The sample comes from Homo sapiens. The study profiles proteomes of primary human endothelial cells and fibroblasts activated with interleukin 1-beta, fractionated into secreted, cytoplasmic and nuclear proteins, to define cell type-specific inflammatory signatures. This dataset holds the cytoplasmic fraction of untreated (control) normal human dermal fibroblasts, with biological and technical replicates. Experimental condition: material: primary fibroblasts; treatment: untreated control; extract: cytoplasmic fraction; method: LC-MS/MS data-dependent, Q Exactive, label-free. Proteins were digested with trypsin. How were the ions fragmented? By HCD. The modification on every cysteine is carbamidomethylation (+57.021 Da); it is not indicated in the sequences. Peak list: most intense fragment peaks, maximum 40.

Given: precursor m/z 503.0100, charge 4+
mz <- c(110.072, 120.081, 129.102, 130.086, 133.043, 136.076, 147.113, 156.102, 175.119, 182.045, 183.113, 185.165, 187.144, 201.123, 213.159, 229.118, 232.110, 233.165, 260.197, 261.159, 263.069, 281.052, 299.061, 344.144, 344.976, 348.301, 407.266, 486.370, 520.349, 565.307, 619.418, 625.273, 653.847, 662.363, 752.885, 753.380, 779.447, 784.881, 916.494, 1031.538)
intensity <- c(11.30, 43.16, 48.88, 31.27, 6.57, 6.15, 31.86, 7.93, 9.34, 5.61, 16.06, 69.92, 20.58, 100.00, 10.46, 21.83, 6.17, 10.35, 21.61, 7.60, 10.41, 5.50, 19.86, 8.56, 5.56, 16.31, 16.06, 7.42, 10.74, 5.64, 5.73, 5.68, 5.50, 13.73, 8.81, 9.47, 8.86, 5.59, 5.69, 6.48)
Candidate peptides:
1. VIDLDM[Oxidation]FKDHCVLFLK - high, 99%
Modified residues: oxidation on M6
Bond coverage: 10 of 15
Source protein: Prolyl endopeptidase-like (PREPL, Q4J6C6)
Organism: Homo sapiens
Neutral mass: 2008.011 Da
Order taken from the database: V1-I2, D3-L4, D5-M6, F7-K8, D9-H10
Fragment assignments: 110.07 (immonium H), 120.08 (immonium F), 129.10 (y(1)-H2O), 130.09 (y(1)-NH3), 133.04 (immonium C(cam)), 147.11 (y(1)), 185.17 (a(2)), 201.12 (int ID-CO), 213.16 (b(2)), 229.12 (int ID), 233.17 (int LF-CO), 260.20 (y(2)), 261.16 (int LF), 263.07 (int DM[Oxidation]), 344.14 (int DLD), 407.27 (y(3)), 520.35 (y(4)), 619.42 (y(5)), 653.85 (y(10)++), 752.89 (y(12)-CH4SO++), 753.38 (y(12)-CH4SO++ isotope), 779.45 (y(6)), 784.88 (y(12)++), 1031.54 (y(8))